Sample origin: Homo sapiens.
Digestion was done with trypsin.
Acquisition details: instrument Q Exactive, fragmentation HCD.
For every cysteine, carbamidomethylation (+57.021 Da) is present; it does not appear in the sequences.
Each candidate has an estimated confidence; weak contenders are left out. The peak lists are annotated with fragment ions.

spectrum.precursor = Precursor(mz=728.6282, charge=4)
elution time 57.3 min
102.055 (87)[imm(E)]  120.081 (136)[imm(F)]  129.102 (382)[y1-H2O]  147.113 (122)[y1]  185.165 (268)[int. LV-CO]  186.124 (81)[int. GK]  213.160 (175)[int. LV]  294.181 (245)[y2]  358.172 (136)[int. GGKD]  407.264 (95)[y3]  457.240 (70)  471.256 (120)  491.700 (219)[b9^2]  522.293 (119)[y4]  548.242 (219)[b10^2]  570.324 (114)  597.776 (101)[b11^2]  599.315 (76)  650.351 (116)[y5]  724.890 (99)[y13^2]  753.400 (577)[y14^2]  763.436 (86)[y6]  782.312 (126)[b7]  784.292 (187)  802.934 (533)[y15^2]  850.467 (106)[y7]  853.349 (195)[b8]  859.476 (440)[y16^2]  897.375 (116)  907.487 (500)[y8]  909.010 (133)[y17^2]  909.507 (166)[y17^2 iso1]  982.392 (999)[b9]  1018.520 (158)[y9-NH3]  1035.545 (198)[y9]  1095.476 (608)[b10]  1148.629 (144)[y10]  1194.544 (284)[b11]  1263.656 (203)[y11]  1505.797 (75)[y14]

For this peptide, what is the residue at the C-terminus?
Lysine, symbol K.

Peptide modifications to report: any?
No.

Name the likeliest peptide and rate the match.
TPHAEDMAELVIVGGKDIQGSLQDIFK (0.99)

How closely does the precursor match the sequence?
Since the calculated m/z is 728.6272, the error works out to +1.4 ppm.

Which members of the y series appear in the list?
y1, y2, y3, y4, y5, y6, y7, y8, y9, y10, y11, y13, y14, y15, y16 and y17.